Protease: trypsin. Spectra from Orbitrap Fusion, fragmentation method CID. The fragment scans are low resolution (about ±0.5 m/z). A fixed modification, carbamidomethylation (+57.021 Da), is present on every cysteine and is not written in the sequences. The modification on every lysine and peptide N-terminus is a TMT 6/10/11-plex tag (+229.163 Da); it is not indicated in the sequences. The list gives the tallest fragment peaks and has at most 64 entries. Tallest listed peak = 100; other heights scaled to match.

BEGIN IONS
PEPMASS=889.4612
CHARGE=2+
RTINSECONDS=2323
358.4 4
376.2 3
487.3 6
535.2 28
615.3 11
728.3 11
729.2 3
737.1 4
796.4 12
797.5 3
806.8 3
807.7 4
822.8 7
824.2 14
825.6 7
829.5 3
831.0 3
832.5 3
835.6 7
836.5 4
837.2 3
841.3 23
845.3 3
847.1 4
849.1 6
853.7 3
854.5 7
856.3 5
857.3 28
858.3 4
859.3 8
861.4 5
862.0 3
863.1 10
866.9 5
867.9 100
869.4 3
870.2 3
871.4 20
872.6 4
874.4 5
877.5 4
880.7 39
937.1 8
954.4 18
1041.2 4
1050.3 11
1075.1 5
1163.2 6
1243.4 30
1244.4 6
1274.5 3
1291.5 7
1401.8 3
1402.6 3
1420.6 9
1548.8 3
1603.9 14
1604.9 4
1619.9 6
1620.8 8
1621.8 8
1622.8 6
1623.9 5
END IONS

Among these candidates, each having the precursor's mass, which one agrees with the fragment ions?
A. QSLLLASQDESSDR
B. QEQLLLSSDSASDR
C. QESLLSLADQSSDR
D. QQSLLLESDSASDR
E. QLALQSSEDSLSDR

It's B: QEQLLLSSDSASDR.

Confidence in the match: 99%
Ion assignments: 487.3 b(2), 535.2 y(5), 615.3 b(3), 728.3 b(4), 729.2 b(4) isotope, 737.1 y(7), 824.2 y(8), 841.3 b(5), 880.7 p-H2O^2+, 937.1 y(9), 954.4 b(6), 1050.3 y(10), 1243.4 b(9), 1244.4 b(9) isotope, 1274.5 y(12)-NH3, 1291.5 y(12), 1402.6 y(13)-H2O, 1420.6 y(13), 1603.9 b(13), 1604.9 b(13) isotope